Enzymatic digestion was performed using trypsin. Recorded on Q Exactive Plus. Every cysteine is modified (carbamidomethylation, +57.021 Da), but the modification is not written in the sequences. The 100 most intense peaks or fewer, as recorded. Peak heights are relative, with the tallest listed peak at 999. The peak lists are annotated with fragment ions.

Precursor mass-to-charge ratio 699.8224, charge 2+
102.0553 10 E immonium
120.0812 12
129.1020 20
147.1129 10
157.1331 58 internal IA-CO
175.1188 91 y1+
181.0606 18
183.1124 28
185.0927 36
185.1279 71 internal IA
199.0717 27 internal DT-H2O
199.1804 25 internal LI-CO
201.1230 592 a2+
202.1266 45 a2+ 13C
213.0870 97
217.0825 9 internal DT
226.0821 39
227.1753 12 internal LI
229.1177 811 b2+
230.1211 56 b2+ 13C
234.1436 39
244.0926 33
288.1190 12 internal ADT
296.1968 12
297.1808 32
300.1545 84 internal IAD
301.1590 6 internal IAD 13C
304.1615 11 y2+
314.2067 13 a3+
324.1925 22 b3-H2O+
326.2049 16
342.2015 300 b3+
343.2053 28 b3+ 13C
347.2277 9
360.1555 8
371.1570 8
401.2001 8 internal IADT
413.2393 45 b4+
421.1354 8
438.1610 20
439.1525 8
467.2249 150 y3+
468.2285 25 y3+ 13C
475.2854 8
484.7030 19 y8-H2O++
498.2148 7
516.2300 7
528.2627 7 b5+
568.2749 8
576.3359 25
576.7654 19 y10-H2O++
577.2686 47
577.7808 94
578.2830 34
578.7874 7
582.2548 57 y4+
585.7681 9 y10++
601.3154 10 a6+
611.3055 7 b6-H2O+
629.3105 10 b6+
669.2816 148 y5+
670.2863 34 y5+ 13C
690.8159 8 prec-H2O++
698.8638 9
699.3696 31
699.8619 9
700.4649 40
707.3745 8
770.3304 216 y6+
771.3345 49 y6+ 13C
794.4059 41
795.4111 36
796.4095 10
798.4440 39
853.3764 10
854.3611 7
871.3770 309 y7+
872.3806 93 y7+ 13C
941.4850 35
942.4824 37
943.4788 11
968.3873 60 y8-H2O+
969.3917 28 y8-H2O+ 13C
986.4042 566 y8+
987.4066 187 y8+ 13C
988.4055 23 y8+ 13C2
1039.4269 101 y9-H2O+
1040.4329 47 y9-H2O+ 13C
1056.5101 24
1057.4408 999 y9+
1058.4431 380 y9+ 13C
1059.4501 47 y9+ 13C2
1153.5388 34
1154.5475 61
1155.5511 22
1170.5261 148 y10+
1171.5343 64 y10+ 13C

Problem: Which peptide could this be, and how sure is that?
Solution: DLIADTTSDYER
Confidence: high
Likely interfering peptide: ENPDFSMTQISK, charge 2, m/z 698.82; its peaks: y1+ at 147.1129 | y2+ at 234.1436 | b2+ at 244.0926 | y3+ at 347.2277 | y4+ at 475.2854 | y5+ at 576.3359 | y6+ at 707.3745 | y7+ at 794.4059